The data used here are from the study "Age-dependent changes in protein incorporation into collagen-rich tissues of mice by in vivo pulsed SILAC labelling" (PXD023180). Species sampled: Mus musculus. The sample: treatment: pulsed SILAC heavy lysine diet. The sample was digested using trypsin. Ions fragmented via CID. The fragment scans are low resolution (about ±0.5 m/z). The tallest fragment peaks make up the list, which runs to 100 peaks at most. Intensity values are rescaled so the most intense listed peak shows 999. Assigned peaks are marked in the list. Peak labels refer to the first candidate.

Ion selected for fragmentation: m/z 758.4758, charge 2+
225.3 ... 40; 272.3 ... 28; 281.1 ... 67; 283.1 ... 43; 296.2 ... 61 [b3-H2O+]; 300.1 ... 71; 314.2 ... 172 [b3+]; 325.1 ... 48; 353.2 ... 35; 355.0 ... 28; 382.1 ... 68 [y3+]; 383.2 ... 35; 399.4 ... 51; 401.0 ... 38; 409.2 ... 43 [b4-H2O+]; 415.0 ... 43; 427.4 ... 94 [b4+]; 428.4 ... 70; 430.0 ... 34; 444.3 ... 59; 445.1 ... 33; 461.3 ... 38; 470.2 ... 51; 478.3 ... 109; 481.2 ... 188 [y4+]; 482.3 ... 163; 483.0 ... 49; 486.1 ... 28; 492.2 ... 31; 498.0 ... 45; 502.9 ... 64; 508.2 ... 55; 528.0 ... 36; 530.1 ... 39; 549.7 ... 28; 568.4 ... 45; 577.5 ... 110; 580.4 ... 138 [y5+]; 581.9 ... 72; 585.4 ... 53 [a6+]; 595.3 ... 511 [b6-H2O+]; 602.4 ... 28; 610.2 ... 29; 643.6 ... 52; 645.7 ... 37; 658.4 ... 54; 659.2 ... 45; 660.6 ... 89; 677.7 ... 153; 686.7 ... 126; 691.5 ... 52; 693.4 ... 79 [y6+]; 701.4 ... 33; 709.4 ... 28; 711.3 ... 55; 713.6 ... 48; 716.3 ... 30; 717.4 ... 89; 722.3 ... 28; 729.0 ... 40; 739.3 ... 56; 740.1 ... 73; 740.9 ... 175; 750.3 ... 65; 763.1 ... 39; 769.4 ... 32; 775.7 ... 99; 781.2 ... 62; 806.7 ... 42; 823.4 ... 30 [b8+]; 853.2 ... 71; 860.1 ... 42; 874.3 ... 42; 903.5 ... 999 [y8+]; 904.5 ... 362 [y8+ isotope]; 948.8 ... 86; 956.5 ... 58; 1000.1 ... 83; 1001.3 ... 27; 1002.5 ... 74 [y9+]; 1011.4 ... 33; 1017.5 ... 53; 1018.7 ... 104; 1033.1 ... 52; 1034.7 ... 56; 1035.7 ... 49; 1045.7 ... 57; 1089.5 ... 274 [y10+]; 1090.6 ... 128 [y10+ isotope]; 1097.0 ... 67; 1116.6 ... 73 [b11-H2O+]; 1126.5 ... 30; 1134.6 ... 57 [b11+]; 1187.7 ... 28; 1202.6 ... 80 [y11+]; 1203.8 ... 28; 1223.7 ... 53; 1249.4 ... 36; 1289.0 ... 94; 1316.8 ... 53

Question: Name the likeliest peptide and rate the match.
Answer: {"SILLSVPLLVVDNK[Label:13C(6)]": "99%"}

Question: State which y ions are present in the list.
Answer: y3, y4, y5, y6, y8, y9, y10 and y11.

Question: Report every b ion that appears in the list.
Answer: b3, b4, b8 and b11.